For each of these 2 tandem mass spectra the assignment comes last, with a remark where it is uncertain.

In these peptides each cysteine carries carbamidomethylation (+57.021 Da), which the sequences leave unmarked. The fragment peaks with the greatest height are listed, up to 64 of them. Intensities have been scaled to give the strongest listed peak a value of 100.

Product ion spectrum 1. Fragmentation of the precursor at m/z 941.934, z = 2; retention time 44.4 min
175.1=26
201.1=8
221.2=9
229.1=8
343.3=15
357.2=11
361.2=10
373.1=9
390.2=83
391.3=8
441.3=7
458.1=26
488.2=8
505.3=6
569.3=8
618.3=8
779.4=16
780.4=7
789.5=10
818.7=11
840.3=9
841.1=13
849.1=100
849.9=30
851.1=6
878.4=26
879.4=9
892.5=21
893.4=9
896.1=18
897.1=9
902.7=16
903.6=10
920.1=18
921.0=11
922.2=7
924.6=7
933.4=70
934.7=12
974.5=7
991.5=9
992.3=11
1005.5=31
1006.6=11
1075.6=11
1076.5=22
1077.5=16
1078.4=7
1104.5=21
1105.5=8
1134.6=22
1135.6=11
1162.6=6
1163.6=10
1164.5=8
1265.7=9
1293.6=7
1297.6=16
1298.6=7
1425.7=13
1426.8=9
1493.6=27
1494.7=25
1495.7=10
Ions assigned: no assignments
Suggested sequence: unassigned

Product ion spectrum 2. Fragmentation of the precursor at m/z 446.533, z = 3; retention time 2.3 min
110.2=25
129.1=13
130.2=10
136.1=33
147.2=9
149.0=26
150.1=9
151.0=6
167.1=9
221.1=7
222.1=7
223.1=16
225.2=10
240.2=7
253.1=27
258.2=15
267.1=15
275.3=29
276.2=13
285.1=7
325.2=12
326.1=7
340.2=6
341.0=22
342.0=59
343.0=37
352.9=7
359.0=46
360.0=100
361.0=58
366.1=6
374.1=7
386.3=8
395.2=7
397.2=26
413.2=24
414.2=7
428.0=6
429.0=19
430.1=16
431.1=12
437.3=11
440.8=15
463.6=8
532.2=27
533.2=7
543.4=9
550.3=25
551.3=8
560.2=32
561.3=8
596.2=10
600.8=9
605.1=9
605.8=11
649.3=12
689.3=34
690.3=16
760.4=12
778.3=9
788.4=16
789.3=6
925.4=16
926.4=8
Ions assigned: 147.2 y(1) +K, 413.2 y(3) +HQ(deam), 550.3 y(4) +H, 649.3 y(5) +V, 325.2 y(5)^2, 778.3 y(6) +E, 543.4 y(9)^2 +SGY, 600.8 y(10)^2 +D, 253.1 b(2) +HD, 340.2 b(3) +S, 397.2 b(4) +G, 560.2 b(5) +Y, 689.3 b(6) +E, 788.4 b(7) +V, 925.4 b(8) +H, 596.2 b(10)^2 +HQ(deam), 129.1 y(1)-18, 258.2 y(2)-18, 225.2 a(2), 760.4 y(6)-18 or a(7), 440.8 prec-18^3, 136.1 imm. Y, 414.2 y(3) isotope, 551.3 y(4) isotope, 561.3 b(5) isotope, 690.3 b(6) isotope, 789.3 b(7) isotope, 926.4 b(8) isotope
Suggested sequence: HDSGYEVHHQ(deam)K, 0.98
Formula: C57H80N18O20; Source protein: Amyloid-beta precursor protein (APP, P05067); Residues the ladder does not order: H9-Q10

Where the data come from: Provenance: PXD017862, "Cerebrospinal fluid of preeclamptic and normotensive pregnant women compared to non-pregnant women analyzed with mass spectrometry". Species sampled: Homo sapiens. Conditions of this sample: material: cerebrospinal fluid; clinical group: preeclampsia. For digestion, trypsin was used. The spectra were recorded on Orbitrap Fusion Lumos. Expect fragment mass errors of up to 0.5 m/z.